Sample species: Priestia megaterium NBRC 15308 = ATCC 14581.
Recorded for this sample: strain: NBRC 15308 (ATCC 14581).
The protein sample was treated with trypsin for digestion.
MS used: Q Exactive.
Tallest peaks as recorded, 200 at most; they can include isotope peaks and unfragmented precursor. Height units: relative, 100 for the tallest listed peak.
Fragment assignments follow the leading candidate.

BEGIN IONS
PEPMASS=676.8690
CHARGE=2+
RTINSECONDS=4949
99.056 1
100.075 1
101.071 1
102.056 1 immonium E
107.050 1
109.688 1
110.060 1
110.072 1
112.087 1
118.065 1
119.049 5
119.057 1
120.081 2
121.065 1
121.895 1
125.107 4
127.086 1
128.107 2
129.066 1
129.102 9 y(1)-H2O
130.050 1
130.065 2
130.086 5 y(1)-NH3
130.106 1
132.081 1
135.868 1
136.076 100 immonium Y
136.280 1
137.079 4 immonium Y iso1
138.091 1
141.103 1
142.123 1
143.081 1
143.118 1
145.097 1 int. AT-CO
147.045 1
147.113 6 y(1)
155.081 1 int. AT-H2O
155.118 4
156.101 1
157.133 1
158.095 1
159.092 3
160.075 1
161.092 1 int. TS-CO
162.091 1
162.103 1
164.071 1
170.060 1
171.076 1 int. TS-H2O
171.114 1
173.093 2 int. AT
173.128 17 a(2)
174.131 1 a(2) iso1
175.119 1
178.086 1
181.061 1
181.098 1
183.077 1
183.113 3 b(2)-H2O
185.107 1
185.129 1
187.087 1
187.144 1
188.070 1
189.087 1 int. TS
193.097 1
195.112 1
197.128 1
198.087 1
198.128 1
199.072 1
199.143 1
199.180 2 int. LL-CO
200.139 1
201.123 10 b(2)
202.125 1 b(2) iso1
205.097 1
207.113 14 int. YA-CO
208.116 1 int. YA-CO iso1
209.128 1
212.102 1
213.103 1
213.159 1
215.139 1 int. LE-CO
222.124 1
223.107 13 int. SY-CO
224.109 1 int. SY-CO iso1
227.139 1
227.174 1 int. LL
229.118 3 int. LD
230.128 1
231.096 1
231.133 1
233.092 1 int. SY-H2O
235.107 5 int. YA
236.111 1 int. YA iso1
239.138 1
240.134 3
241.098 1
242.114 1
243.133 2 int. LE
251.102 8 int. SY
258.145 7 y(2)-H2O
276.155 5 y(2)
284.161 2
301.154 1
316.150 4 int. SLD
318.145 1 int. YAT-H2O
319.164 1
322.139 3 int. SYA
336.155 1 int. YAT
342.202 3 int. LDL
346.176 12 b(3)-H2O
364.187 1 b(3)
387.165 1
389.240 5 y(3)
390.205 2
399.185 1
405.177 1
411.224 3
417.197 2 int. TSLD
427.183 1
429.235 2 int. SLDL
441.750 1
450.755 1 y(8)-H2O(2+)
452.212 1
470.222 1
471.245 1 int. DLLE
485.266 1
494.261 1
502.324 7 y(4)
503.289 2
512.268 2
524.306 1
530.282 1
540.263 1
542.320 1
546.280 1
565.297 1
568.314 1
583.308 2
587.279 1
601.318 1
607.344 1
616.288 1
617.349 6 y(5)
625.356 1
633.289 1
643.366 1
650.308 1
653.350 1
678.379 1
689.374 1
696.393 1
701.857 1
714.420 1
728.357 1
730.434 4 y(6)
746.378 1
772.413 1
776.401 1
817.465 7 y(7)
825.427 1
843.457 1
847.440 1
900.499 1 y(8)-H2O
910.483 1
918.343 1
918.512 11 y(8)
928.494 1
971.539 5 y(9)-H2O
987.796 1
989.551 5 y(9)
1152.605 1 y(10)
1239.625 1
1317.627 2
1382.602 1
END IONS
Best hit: LSYATSLDLLEK (confidence 0.99)
PTMs: none; Formula: C61H101N13O21; Precursor error: -0.0 ppm; Explained intensity: 76%; Bond coverage: 10 of 11; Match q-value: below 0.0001; From protein: Aminotransferase (BG04_3691, A0A0B6AX63)
Likely also present: AKGGTEVHFGEFGLQATEASWITNR, 4+, precursor 677.34. Ions: y(1) 175.119, b(2) 200.139, y(5) 689.374, y(6) 776.401, y(7) 847.440, b(13) 1317.627